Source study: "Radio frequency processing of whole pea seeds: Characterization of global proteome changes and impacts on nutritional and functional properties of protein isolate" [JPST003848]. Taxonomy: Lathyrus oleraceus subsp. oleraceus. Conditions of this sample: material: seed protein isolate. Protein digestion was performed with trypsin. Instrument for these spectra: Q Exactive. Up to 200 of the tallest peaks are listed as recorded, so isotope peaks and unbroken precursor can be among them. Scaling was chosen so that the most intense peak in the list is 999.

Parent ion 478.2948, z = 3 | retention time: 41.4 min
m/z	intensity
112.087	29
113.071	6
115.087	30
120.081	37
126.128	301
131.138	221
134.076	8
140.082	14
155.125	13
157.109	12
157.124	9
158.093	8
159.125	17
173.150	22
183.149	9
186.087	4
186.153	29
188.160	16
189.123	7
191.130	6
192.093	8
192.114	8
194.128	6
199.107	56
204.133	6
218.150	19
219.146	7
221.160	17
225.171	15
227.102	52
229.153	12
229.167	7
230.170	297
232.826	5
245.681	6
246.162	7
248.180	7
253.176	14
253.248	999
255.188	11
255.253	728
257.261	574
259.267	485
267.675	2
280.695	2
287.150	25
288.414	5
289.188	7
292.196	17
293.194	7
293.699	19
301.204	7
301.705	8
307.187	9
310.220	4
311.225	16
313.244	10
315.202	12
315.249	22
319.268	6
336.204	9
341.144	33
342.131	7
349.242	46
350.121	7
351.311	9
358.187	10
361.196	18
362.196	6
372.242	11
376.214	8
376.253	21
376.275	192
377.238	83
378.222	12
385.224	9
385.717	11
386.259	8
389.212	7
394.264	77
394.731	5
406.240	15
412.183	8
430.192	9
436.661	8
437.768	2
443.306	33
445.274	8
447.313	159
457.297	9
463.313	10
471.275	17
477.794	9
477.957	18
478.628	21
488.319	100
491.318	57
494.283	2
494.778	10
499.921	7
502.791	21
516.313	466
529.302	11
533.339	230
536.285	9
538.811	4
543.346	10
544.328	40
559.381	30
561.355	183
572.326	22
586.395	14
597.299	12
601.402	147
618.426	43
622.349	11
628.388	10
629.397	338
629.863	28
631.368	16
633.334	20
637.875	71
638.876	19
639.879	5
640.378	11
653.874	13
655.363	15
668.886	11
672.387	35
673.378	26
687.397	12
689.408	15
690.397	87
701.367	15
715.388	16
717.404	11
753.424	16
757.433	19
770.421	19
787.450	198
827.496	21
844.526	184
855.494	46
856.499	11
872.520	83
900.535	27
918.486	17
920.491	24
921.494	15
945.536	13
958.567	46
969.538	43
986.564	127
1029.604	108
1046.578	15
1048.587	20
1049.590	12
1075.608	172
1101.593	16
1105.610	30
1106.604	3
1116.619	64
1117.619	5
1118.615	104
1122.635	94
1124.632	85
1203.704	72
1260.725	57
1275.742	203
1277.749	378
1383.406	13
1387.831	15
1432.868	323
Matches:
- (tmt)-FRLPENAK(tmt): confident, 99%
Chemical formula: C60[13C]8H111N15[15N]2O16 | Calculated mass: 1431.8604 Da | Precursor error: +1.5 ppm | Intensity explained: 40% | Bond coverage: 7 of 7 | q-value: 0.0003 | Measured neutral mass: 1431.863 Da
Identified fragments:
mz,ion
112.087,imm R-NH3
120.081,imm F
126.128,tag reporter
131.138,tag reporter
230.170,whole tag
315.202,b_3-NH3++
341.144,int. PEN
349.242,a_1
372.242,b_4++
376.275,y_1
377.238,b_1
385.224,y_5-H2O++
385.717,y_5-NH3++
412.183,int. PENA
447.313,y_2
516.313,b_2-NH3
529.302,b_7++
533.339,b_2
543.346,y_3-H2O
544.328,y_3-NH3
561.355,y_3
618.426,a_3
629.397,b_3-NH3
672.387,y_4-H2O
673.378,y_4-NH3
690.397,y_4
770.421,y_5-NH3
787.450,y_5
844.526,a_5
855.494,b_5-NH3
856.499,b_5-NH3 M+1
872.520,b_5
900.535,y_6
958.567,a_6
969.538,b_6-NH3
986.564,b_6
1432.868,precursor